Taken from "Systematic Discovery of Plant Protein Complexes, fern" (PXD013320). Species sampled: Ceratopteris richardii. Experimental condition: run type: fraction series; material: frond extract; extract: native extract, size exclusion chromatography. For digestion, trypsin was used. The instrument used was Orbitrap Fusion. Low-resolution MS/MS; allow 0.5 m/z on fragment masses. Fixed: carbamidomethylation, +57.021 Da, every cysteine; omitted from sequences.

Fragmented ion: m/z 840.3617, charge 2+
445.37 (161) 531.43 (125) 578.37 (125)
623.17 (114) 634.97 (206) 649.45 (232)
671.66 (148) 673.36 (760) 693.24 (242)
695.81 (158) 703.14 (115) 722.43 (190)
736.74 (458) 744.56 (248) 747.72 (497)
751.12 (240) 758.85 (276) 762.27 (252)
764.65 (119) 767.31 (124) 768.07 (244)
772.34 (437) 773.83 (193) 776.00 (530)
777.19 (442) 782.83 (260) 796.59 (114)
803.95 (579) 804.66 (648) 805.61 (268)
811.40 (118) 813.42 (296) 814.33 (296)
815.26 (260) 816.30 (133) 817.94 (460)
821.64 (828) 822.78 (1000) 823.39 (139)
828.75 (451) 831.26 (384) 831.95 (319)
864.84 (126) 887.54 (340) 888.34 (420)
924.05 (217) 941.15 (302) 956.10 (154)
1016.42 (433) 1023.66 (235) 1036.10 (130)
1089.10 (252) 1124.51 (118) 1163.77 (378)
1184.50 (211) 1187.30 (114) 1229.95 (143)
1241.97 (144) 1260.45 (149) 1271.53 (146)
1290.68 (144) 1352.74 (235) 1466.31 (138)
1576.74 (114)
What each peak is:
673.36	y7
772.34	y8
887.54	y9
1016.42	y10
1163.77	y11
747.72	y14++
782.83	y15++
1184.50	b11-NH3
1271.53	b12-NH3
831.26	precursor-H2O++
Peptide candidates:
* DATNDFEDVGHSSSAK (prob. 99%)
Modified residues: none
Chemical formula: C68H102N20O30
Calculated mass: 1678.7071 Da
Share of listed intensity explained: 22%
Backbone bonds with an ion: 7 of 15
Protein: Cytochrome b5 heme-binding domain-containing protein (KP509_26G014600, A0A8T2RKL3)
Position in protein: 56-71